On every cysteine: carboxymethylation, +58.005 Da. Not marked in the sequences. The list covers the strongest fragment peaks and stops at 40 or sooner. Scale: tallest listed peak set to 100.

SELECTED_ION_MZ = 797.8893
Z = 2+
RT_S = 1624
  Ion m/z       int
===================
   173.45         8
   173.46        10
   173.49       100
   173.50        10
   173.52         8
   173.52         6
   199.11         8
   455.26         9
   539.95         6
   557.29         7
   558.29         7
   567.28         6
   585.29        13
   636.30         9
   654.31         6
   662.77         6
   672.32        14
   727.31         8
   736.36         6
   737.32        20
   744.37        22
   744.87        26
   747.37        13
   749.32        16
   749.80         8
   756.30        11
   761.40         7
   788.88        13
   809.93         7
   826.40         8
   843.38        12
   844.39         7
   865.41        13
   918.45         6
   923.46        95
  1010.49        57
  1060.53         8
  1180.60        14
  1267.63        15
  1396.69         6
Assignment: TPESGLSPGGAGEGPGPK, probability 0.90
Modified residues: none
Formula: C67H107N19O26
Matched intensity: 47%
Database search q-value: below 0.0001
Neutral mass: 1593.764 Da
Peak labels: 455.26 (y5) | 923.46 (y11) | 1010.49 (y12) | 1180.60 (y14) | 1267.63 (y15) | 1396.69 (y16) | 747.37 (y17²⁺) | 199.11 (b2) | 585.29 (b6) | 672.32 (b7) | 826.40 (b9) | 567.28 (b6-H2O) | 654.31 (b7-H2O) | 865.41 (b10-H2O) | 557.29 (a6) | 788.88 (prec-H2O²⁺)

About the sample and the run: organism=Sus scrofa. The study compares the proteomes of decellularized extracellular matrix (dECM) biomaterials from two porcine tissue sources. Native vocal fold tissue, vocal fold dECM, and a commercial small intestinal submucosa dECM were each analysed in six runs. Experimental condition: material: vocal fold; treatment: decellularized. Peptides were generated by digestion with trypsin. Mass spectrometer used: Orbitrap Fusion.